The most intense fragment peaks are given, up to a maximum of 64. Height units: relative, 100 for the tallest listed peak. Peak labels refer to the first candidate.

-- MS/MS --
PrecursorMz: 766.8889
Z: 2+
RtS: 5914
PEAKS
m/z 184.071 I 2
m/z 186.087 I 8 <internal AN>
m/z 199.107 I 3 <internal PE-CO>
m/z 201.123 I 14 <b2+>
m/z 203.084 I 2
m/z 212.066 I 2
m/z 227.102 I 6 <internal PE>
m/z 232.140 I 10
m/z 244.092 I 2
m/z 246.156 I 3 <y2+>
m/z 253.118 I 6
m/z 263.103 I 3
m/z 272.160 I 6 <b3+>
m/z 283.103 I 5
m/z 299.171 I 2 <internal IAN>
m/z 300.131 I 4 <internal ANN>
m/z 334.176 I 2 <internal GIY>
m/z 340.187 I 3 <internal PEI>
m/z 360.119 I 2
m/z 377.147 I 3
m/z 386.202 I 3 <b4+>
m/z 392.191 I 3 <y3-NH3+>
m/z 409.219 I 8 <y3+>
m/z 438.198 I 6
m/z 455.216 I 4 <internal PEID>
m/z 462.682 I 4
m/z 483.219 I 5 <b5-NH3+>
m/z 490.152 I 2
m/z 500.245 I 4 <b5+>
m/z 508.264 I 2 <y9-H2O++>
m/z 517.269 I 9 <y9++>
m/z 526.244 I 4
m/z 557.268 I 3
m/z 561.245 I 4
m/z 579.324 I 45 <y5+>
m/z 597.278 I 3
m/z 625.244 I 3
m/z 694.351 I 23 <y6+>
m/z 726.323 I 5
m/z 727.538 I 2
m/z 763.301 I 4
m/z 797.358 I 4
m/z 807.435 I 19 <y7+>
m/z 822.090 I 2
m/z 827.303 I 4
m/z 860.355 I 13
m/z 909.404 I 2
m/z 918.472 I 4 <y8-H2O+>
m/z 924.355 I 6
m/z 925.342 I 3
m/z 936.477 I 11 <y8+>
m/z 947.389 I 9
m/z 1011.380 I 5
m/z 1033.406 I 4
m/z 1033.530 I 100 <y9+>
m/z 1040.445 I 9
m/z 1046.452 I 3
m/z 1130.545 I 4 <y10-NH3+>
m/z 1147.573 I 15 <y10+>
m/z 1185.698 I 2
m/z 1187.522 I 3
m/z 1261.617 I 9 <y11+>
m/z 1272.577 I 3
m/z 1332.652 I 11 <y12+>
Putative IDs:
1. SIANNPEIDGIYAR, probability 99%
PTMs: none | Formula: C66H105N19O23 | Theoretical neutral mass: 1531.7631 Da | Error: +0.1 ppm | Observed mass: 1531.763 Da | Order taken from the database: S1-I2, G10-I11, A13-R14
Probably mixed in: MAVSHAEAGADFVSPSDMM(+15.99)DGR (3+, m/z 766.33): b2+ 203.084; y2+ 232.140; b5+ 526.244; b6+ 597.278; y5+ 625.244; b7+ 726.323; b8+ 797.358; y7+ 827.303; y8+ 924.355; y9+ 1011.380; b11+ 1040.445

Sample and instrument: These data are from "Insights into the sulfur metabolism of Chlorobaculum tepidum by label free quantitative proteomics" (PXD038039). This one is from Chlorobaculum tepidum TLS. The sample: material: whole cell lysate; time: 20 hours post incubation. Digested with trypsin. Fragmentation mode: HCD.